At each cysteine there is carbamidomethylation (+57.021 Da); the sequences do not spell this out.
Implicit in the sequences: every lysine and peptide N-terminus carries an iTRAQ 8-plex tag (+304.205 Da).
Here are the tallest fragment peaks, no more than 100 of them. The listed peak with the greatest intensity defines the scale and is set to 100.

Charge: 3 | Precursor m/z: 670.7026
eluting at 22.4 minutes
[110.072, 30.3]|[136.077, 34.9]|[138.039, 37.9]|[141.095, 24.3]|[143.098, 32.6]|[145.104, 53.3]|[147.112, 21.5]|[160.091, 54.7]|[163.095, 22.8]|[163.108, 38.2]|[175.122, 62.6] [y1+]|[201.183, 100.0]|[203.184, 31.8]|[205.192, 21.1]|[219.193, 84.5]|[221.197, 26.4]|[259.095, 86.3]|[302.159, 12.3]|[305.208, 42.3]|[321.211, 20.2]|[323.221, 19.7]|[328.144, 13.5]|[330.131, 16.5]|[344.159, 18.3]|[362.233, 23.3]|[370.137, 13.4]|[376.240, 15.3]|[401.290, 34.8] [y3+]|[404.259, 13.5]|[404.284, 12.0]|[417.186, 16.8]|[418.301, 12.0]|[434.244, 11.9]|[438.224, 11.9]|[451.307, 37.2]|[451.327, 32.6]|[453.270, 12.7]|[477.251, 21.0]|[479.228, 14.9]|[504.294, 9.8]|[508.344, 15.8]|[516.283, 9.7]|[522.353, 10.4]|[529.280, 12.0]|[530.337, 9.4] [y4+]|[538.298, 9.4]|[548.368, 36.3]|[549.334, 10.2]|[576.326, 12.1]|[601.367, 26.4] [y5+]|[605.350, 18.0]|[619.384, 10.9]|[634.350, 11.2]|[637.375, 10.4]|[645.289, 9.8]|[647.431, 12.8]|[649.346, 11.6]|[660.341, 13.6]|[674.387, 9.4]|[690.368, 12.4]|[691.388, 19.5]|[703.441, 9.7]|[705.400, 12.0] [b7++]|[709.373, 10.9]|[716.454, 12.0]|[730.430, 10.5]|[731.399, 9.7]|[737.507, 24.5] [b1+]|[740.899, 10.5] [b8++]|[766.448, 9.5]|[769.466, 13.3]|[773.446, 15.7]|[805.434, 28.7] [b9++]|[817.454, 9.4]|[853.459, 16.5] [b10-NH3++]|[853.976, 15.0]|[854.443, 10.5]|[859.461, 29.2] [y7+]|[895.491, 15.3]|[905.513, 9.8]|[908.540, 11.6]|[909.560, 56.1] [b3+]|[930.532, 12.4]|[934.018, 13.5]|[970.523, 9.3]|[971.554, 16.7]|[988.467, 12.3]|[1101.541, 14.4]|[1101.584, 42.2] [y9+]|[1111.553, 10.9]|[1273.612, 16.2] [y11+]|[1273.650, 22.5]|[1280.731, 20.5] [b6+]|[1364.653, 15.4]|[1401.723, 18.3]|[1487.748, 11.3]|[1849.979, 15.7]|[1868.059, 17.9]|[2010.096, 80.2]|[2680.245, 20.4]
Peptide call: KGDIEEEAELLR
Assignment confidence: 0.99
Mods: only the fixed ones
Chemical formula: C73[13C]14H148N22[15N]2O29
Theoretical neutral mass: 2009.1254 Da
Cleavages seen: 8 of 11
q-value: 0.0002
Residues the ladder does not order: G2-D3, I4-E5

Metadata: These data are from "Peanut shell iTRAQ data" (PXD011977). This one is from Arachis hypogaea. Recorded for this sample: run type: fraction series; material: shell; extract: high-pH reversed-phase peptide fraction; itraq channels: mixed treatment conditions. Proteolytic enzyme: trypsin. Recorded on TripleTOF 5600.